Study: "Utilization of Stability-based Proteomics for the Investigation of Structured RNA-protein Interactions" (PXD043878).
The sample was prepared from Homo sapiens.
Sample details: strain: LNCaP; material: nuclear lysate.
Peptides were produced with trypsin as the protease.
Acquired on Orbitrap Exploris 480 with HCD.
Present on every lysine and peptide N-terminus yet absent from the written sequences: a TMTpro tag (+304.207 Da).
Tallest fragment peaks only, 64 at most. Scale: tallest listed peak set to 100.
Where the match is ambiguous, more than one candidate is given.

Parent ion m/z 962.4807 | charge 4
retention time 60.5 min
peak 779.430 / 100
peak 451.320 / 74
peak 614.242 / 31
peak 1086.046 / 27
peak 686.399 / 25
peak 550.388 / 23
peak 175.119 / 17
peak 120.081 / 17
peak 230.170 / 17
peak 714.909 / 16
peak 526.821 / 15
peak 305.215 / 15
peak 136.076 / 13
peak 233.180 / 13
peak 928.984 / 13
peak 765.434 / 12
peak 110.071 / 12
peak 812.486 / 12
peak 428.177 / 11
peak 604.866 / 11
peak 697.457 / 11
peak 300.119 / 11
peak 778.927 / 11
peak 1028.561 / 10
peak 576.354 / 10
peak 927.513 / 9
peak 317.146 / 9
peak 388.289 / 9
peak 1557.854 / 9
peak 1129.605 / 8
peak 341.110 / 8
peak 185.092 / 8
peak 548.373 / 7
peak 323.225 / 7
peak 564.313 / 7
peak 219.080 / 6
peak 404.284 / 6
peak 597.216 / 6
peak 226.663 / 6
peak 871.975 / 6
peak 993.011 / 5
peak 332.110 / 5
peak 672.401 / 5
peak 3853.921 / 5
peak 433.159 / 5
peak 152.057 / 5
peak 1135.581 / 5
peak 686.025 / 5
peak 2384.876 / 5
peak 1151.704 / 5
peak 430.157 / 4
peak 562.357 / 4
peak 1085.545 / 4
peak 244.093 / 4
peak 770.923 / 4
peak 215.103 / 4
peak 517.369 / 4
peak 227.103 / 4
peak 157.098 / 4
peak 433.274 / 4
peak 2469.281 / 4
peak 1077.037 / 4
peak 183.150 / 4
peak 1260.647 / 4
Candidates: {"SKGGNVGYGEPSDQADVVMSMTTDDFVK": "confident, 99%"}
Mods: only the fixed ones; Formula: C147[13C]21H267N35[15N]6O56S2; Precursor error: -8.7 ppm; Bond coverage: 18 of 27; Source protein: Hydroxysteroid dehydrogenase-like protein 2 (HSDL2, Q6YN16); Organism: Homo sapiens
Peak annotations:
peak 779.430 / 100 b_10++
peak 451.320 / 74 y_1
peak 614.242 / 31 int(PSDQAD)
peak 1086.046 / 27 b_16++
peak 686.399 / 25 b_8++
peak 550.388 / 23 y_2
peak 175.119 / 17 unassigned
peak 120.081 / 17 F immonium
peak 230.170 / 17 unassigned
peak 714.909 / 16 b_9++
peak 526.821 / 15 b_5++
peak 305.215 / 15 tag ion
peak 136.076 / 13 Y immonium
peak 233.180 / 13 unassigned
peak 928.984 / 13 b_13++
peak 765.434 / 12 unassigned
peak 110.071 / 12 unassigned
peak 812.486 / 12 y_4
peak 428.177 / 11 int(PSDQ)
peak 604.866 / 11 b_7++
peak 697.457 / 11 y_3
peak 300.119 / 11 int(PSD)
peak 778.927 / 11 unassigned
peak 1028.561 / 10 y_6
peak 576.354 / 10 b_6++
peak 927.513 / 9 y_5
peak 317.146 / 9 unassigned
peak 388.289 / 9 unassigned
peak 1557.854 / 9 b_10
peak 1129.605 / 8 y_7
peak 341.110 / 8 unassigned
peak 185.092 / 8 int(PS)
peak 548.373 / 7 unassigned
peak 323.225 / 7 unassigned
peak 564.313 / 7 unassigned
peak 219.080 / 6 int(MS)
peak 404.284 / 6 unassigned
peak 597.216 / 6 unassigned
peak 226.663 / 6 unassigned
peak 871.975 / 6 unassigned
peak 993.011 / 5 b_14++
peak 332.110 / 5 int(TDD)
peak 672.401 / 5 unassigned
peak 3853.921 / 5 unassigned
peak 433.159 / 5 int(TTDD)
peak 152.057 / 5 unassigned
peak 1135.581 / 5 b_17++
peak 686.025 / 5 unassigned
peak 2384.876 / 5 unassigned
peak 1151.704 / 5 b_6
peak 430.157 / 4 int(DQAD)
peak 562.357 / 4 unassigned
peak 1085.545 / 4 unassigned
peak 244.093 / 4 int(DQ)
peak 770.923 / 4 b_10-NH3++
peak 215.103 / 4 int(DV)
peak 517.369 / 4 unassigned
peak 227.103 / 4 int(EP)
peak 157.098 / 4 int(VG)
peak 433.274 / 4 unassigned
peak 2469.281 / 4 unassigned
peak 1077.037 / 4 b_16-H2O++
peak 183.150 / 4 unassigned
peak 1260.647 / 4 y_8